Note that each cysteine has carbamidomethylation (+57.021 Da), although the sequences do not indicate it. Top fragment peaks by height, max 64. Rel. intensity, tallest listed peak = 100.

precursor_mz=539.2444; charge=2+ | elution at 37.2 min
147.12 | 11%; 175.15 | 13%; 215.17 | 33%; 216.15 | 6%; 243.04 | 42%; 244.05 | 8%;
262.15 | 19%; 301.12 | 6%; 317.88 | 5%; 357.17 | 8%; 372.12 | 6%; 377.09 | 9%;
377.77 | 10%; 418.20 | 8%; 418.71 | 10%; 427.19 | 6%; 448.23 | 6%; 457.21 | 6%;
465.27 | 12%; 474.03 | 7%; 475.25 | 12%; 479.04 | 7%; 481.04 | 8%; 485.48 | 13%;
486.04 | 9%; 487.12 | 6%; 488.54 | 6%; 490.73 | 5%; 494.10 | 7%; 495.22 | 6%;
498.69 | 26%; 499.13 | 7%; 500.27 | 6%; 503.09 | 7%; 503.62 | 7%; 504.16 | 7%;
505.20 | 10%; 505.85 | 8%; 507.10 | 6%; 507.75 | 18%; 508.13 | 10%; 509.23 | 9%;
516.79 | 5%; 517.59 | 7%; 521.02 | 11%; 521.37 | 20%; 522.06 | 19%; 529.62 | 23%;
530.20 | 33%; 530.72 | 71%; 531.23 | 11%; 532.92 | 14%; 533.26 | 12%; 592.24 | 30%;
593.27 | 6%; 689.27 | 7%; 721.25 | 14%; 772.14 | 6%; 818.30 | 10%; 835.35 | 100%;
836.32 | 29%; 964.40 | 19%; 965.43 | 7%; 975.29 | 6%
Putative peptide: LENESQDSR
How sure: high
Elemental formula: C41H68N14O20
Error: +0.8 ppm
Bond coverage: 8 of 8
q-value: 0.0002
Source protein: Nestin (Nes, Q6P5H2)
Protein positions: 1000-1008
Protein's organism: Mus musculus
Observed mass: 1076.474 Da
Ion assignments:
m/z 175.15: y1
m/z 262.15: y2
m/z 377.09: y3
m/z 505.20: y4
m/z 592.24: y5
m/z 721.25: y6
m/z 835.35: y7
m/z 418.20: y7²⁺
m/z 964.40: y8
m/z 243.04: b2
m/z 357.17: b3
m/z 818.30: y7-NH3
m/z 215.17: a2
m/z 530.72: p-H2O²⁺
m/z 593.27: y5+i
m/z 836.32: y7+i
m/z 965.43: y8+i

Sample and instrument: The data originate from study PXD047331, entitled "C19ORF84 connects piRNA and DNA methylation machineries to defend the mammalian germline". Species: Mus musculus. Protein cleavage by trypsin. Fragment spectra were generated by HCD and measured on Orbitrap Fusion Lumos. Fragment m/z values are accurate only to about 0.5.